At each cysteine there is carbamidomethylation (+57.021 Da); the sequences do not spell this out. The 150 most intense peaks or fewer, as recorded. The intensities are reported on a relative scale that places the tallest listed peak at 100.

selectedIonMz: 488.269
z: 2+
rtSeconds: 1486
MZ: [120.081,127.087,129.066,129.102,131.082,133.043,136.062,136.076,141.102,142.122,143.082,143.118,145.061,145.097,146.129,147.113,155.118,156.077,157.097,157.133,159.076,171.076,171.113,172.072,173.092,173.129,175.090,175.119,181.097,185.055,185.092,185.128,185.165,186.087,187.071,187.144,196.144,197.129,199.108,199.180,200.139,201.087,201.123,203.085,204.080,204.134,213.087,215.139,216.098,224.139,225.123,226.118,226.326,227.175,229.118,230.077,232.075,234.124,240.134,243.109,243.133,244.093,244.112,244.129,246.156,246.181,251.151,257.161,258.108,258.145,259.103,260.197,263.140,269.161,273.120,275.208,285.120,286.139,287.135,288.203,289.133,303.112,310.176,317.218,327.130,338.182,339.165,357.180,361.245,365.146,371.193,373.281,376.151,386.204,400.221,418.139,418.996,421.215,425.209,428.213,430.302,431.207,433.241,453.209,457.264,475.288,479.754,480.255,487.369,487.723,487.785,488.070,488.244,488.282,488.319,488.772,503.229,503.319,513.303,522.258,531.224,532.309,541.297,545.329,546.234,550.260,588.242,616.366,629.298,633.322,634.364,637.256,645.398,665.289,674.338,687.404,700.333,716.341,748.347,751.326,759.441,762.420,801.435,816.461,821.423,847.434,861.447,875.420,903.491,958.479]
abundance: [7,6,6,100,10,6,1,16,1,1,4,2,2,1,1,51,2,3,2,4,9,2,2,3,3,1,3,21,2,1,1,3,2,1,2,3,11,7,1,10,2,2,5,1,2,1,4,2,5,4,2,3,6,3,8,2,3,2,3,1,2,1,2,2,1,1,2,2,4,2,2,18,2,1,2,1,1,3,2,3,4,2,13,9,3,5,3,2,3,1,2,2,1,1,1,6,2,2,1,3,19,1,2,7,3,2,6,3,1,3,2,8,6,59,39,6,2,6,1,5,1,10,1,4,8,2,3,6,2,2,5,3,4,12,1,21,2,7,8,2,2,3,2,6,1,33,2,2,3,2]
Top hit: KCAADLGLK 99%
PTMs: only the fixed ones; Share of listed intensity explained: 38%; Backbone bonds with an ion: 8 of 8; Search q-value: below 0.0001; Taxon: Rattus norvegicus; Observed mass: 974.523 Da
Labelled peaks: 129.10 -> y1-H2O, 133.04 -> imm(C(cam)), 147.11 -> y1, 258.11 -> internal AAD, 260.20 -> y2, 286.14 -> internal DLG, 289.13 -> b2, 303.11 -> internal CAA, 317.22 -> y3, 357.18 -> internal ADLG, 371.19 -> internal AADL, 418.14 -> internal CAAD, 430.30 -> y4, 431.21 -> b4, 479.75 -> p-NH3++, 480.26 -> p-NH3++ M+1, 545.33 -> y5, 546.23 -> b5, 616.37 -> y6, 687.40 -> y7, 716.34 -> b7, 847.43 -> y8
Looks chimeric with: TNQMAATIK (2+), giving 216.10 -> b2, 361.25 -> y3, 503.32 -> y5, 634.36 -> y6, 762.42 -> y7

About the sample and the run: Taxonomy: Rattus norvegicus. Conditions of this sample: strain: Brown Norway; material: visual cortex. The digest was prepared with trypsin. Which instrument? Orbitrap Exploris 480.